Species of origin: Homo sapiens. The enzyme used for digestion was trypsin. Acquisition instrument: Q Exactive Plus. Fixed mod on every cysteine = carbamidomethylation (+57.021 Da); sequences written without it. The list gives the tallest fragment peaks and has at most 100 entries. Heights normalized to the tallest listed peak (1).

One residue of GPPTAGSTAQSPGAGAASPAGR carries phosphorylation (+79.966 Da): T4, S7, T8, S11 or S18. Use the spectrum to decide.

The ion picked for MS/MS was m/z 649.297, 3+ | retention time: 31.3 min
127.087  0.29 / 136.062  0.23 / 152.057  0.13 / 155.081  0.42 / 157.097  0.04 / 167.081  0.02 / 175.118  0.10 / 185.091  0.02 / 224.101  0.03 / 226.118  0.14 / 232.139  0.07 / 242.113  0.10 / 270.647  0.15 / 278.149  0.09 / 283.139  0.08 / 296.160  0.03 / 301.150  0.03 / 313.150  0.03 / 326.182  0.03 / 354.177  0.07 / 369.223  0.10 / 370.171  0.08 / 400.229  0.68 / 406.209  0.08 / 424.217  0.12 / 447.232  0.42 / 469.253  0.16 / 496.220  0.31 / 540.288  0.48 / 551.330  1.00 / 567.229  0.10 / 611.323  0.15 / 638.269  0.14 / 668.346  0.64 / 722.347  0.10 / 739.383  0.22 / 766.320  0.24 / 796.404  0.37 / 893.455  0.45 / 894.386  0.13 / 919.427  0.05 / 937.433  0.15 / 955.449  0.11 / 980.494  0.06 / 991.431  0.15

The site of modification is S18; the peptide is GPPTAGSTAQSPGAGAAS(ph)PAGR. For y11++ at 496.220, y8 at 766.320 and y11 at 991.431, S18 gives a match and placement on S11 gives none. Modification at S18 explains y11++ at 496.220, y8 at 766.320 and y11 at 991.431; modification at T8 does not. The observation of y11++ at 496.220, y8 at 766.320 and y11 at 991.431 is consistent with S18 and inconsistent with S7.

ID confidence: confident
Fragment annotation: 175.12 -> y1, 232.14 -> y2, 400.23 -> y4, 567.23 -> y5, 638.27 -> y6, 766.32 -> y8, 894.39 -> y10, 991.43 -> y11, 496.22 -> y11++, 155.08 -> b2, 424.22 -> b5, 955.45 -> b11, 469.25 -> y5-H3PO4, 540.29 -> y6-H3PO4, 270.65 -> y6-H3PO4++, 611.32 -> y7-H3PO4, 668.35 -> y8-H3PO4, 739.38 -> y9-H3PO4, 796.40 -> y10-H3PO4, 893.46 -> y11-H3PO4, 447.23 -> y11-H3PO4++, 980.49 -> y12-H3PO4, 406.21 -> b5-H2O, 722.35 -> b9-H2O, 937.43 -> b11-H2O, 127.09 -> a2, 157.10 -> int(SP-CO), 167.08 -> int(SP-H2O), 185.09 -> int(SP), 224.10 -> int(SPG-H2O), 226.12 -> int(PGA), 242.11 -> int(SPG), 278.15 -> int(PPT-H2O), 283.14 -> int(PGAG), 296.16 -> int(PPT), 301.15 -> int(TAQ), 313.15 -> int(QSP), 354.18 -> int(PGAGA), 370.17 -> int(QSPG)